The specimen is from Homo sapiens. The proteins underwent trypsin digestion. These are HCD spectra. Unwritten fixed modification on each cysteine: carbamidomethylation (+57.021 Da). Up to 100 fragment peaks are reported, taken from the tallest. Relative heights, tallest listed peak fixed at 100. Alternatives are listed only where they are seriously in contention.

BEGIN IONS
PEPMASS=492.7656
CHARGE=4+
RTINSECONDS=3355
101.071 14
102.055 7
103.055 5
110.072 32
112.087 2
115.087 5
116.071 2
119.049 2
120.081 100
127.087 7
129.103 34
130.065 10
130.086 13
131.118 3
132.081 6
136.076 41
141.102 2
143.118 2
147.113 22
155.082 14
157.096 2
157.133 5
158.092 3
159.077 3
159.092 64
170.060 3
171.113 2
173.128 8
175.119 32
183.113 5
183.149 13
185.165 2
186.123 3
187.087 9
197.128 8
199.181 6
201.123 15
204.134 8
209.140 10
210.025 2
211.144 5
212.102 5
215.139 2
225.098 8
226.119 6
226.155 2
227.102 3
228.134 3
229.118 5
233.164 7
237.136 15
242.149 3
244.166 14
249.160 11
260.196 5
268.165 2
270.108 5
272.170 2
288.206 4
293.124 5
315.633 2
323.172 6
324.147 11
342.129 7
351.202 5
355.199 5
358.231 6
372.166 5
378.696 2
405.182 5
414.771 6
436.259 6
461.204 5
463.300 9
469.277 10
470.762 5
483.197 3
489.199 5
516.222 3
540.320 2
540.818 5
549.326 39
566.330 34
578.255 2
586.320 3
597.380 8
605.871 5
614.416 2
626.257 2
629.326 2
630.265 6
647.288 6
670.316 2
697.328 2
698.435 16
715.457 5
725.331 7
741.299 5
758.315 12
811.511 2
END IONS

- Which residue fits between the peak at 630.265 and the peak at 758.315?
  The gap is 128.050, which matches glutamine (Q), residue mass 128.059.

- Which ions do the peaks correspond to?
  175.119 -> y1+; 614.416 -> y5+; 715.457 -> y6+; 358.231 -> y6++; 414.771 -> y7++; 463.300 -> y8++; 549.326 -> y10++; 605.871 -> y11++; 372.166 -> b3+; 516.222 -> b5+; 630.265 -> b6+; 315.633 -> b6++; 758.315 -> b7+; 158.092 -> y1-NH3+; 597.380 -> y5-NH3+; 698.435 -> y6-NH3+; 811.511 -> y7-NH3+; 540.320 -> y10-H2O++; 540.818 -> y10-NH3++; 741.299 -> b7-NH3+; 268.165 -> internal GPI; 270.108 -> internal DGP; 101.071 -> imm(Q); 110.072 -> imm(H); 112.087 -> imm(R-NH3); 120.081 -> imm(F)

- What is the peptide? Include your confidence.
  - FSHSGNQLDGPITALRVR	very high

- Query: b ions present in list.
  b3, b5, b6 and b7.